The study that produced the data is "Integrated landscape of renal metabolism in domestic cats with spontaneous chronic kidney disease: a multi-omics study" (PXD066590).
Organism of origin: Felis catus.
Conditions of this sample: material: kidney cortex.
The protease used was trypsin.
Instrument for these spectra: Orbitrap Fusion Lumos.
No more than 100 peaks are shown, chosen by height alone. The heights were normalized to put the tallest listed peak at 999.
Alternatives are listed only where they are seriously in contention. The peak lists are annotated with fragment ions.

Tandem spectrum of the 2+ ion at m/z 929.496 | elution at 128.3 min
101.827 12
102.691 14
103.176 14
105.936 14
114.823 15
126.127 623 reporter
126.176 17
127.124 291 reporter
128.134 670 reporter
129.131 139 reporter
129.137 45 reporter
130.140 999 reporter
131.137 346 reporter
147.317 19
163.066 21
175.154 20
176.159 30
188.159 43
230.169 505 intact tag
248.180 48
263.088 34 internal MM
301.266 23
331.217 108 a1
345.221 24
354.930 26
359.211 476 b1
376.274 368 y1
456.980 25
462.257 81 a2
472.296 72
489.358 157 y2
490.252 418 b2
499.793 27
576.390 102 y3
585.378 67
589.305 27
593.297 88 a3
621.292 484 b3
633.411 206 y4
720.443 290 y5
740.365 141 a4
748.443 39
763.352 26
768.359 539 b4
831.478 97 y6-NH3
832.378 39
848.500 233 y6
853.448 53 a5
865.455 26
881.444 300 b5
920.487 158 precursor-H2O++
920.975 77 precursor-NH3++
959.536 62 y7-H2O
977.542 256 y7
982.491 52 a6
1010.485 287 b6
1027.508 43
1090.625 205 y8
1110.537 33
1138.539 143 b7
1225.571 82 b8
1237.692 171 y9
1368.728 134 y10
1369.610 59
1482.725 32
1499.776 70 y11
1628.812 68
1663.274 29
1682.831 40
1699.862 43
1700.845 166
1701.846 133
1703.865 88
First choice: (+229.16)-EMMFLEQSGSLK(+229.16) - 99%
Mods: a TMT 6/10/11-plex tag on the N-terminus and a TMT 6/10/11-plex tag on K12; Formula: C76[13C]8H138N16[15N]2O24S2; Monoisotopic mass: 1856.9782 Da; Share of listed intensity explained: 87%; Source protein: Crystallin lambda 1 (CRYL1, A0ABI7YSK2); Protein positions: 52-63; Species: Felis catus; Measured neutral mass: 1856.977 Da